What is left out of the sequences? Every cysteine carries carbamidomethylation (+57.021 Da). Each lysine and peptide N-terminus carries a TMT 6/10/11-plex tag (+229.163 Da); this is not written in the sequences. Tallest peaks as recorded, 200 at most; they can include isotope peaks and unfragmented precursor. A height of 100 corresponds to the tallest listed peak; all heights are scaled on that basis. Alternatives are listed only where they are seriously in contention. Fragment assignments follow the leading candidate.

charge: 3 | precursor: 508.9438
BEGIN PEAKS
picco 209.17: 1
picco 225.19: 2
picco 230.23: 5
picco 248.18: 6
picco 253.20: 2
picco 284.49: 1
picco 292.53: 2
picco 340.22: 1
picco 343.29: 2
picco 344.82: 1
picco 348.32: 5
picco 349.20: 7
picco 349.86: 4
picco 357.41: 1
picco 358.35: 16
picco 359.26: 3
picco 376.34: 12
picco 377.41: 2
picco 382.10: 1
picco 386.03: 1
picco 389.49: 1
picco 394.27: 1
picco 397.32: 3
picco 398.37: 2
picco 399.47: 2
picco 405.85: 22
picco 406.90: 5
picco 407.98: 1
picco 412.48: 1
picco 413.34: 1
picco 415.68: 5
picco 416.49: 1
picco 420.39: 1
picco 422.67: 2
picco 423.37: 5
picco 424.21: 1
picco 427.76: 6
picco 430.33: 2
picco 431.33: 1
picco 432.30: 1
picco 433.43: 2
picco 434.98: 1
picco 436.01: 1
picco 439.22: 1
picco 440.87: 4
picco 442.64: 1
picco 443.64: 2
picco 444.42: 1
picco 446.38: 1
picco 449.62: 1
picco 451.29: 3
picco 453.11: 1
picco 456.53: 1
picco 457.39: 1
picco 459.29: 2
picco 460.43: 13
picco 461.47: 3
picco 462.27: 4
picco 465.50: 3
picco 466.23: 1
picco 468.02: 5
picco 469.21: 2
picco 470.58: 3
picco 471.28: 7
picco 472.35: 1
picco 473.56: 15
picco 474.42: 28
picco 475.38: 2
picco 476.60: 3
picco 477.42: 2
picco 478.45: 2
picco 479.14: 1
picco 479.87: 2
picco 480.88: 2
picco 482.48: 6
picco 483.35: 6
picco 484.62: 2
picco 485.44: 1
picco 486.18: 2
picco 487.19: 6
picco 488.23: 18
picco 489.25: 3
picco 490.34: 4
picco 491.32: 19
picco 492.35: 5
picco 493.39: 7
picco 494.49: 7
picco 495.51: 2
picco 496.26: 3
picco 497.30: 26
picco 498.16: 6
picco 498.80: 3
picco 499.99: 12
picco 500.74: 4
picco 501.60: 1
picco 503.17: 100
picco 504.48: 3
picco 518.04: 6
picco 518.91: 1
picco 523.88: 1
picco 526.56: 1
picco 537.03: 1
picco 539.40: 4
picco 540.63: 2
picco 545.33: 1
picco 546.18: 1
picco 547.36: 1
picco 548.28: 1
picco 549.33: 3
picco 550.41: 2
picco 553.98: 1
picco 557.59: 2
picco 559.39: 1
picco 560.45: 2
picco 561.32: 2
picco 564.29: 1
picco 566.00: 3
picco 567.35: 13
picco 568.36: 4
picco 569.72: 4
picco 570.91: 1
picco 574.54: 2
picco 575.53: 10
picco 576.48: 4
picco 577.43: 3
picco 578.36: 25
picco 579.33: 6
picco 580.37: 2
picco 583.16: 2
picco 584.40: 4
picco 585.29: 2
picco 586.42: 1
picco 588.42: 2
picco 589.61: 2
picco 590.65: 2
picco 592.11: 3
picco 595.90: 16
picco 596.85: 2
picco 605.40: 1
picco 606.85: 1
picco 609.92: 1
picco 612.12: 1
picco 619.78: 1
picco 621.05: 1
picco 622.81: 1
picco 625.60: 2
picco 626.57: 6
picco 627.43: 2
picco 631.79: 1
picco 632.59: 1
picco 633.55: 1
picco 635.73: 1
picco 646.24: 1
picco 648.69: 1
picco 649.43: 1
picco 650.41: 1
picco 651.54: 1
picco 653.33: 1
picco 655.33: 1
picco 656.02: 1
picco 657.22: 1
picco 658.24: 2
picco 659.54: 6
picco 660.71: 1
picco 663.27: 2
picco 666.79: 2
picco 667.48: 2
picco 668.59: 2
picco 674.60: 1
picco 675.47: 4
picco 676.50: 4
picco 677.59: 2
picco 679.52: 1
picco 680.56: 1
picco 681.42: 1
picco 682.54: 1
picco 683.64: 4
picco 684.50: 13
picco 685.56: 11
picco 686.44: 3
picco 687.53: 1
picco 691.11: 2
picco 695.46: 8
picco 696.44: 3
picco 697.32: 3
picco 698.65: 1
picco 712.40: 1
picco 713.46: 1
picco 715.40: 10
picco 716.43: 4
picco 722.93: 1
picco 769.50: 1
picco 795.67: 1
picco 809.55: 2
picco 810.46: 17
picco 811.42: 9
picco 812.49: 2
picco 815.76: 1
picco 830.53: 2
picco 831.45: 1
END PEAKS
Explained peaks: y1 at 376.34, y2 at 491.32, y3 at 578.36, y4 at 715.40, y4²⁺ at 358.35, b1 at 343.29, b2 at 430.33, b3 at 567.35, b4 at 695.46, b5 at 810.46, b5²⁺ at 405.85, b6²⁺ at 474.42, b8²⁺ at 575.53, precursor-H2O³⁺ at 503.17, y1 isotope at 377.41, y2 isotope at 492.35, b3 isotope at 568.36, y3 isotope at 579.33, b4 isotope at 696.44, y4 isotope at 716.43, b5 isotope at 811.42
Candidate: ISHQDHSDK, probability 0.99
PTMs: only the fixed ones
Elemental formula: C59[13C]8H107N17[15N]2O21
Calculated monoisotopic mass: 1523.8098 Da
Precursor error: -0.2 ppm
Share of listed intensity explained: 39%
Bonds covered: 8 of 8
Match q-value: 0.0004
From protein: Citron Rho-interacting kinase (CIT, O14578)
Position in protein: 840-848
Order not fixed by the main ion series: none

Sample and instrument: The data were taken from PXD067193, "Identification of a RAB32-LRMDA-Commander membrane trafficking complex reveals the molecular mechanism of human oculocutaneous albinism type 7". The sample originates from Homo sapiens. Sample details: material: GFP-trap pulldown from cultured cells; treatment: GFP-trap pull-down; method: TMT 10plex, high-pH fractionated, SPS-MS3, Proteome Discoverer result file. The peptides result from digestion with trypsin. Spectra were acquired by CID fragmentation. Fragment masses are of low resolution, good to about 0.5 m/z.